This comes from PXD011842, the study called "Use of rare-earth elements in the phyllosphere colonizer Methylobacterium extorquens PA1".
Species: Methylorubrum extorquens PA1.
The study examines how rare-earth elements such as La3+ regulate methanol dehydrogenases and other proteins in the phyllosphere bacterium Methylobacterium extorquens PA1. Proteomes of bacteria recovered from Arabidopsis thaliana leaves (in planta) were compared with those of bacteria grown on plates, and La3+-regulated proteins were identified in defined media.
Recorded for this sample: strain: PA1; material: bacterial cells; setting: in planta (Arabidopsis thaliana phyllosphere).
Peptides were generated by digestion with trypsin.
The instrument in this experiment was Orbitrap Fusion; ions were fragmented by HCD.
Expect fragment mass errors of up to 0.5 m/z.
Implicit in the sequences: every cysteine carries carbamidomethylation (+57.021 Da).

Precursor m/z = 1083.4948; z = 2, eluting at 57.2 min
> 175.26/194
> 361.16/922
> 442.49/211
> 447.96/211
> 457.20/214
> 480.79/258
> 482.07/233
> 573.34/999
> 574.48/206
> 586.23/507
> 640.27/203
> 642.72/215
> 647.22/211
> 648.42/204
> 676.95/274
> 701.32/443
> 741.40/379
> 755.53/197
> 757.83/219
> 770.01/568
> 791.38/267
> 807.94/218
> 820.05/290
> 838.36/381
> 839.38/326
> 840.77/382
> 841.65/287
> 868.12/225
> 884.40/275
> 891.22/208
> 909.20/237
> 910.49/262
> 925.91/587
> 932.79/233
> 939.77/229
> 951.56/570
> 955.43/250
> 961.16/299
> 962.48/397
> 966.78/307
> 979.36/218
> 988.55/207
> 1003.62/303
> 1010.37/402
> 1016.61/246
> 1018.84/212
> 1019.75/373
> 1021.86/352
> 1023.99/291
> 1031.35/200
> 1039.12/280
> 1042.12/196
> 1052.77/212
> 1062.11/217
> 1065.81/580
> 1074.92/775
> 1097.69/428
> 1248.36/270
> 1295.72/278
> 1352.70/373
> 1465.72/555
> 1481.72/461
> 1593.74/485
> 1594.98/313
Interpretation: DEAGNVVEGGWTLHQPDGER
Match probability: 99%
Mods: none | Molecular formula: C91H136N28O34 | Calculated mass: 2164.9774 Da | Precursor mass error: -1.1 ppm | Matched intensity: 42% | Backbone bonds with an ion: 12 of 19 | Order not shown by the fragments: D1-A3, G4-N5, G10-T12, P16-D17, G18-E19
Peak annotations: 175.26 = y1, 361.16 = y3, 573.34 = y5, 574.48 = y5 iso1, 586.23 = b6, 676.95 = y12++, 701.32 = y6, 741.40 = y13++, 838.36 = y7, 840.77 = y15++, 910.49 = b10-H2O, 925.91 = y17++, 951.56 = y8, 1074.92 = precursor-H2O++, 1295.72 = y11, 1352.70 = y12, 1465.72 = b14, 1481.72 = y13, 1593.74 = b15